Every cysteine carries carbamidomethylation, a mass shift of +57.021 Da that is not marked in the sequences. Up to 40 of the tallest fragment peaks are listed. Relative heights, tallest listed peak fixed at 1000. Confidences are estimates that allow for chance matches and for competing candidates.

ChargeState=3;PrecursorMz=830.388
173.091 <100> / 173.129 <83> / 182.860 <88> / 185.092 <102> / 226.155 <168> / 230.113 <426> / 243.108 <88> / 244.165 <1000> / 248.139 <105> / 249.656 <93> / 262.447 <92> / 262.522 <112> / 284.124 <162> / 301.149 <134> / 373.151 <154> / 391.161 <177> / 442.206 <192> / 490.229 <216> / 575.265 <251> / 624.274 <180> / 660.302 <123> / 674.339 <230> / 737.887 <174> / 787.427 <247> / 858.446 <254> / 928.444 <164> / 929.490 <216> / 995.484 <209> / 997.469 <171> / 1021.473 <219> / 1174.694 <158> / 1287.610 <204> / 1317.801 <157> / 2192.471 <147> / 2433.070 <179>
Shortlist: {"QFDVPADWATAEDNAAIVDTDPK": "90%"}
Modifications: none
Monoisotopic mass: 2488.1394 Da
Protein match: Pyruvate:ferredoxin oxidoreductase (nifJ, E6MEU9)
Taxon: Pseudoramibacter alactolyticus
Precursor neutral mass: 2488.142 Da
Matched peaks: 244.165 = y2, 858.446 = y8, 575.265 = y5, 787.427 = y7, 674.339 = y6, 929.490 = y9, 490.229 = b4, 1287.610 = y12, 391.161 = b3, 226.155 = y2-H2O, 284.124 = PAD internal, 373.151 = b3-H2O, 248.139 = a2, 173.091 = AT internal

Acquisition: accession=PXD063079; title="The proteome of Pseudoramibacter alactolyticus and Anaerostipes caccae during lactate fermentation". The study covers Anaerostipes caccae and Pseudoramibacter alactolyticus. Recorded for this sample: material: cells; time: mid-exponential phase. Cleavage enzyme: trypsin. Peptides were fragmented with HCD and the spectra were recorded on Q Exactive.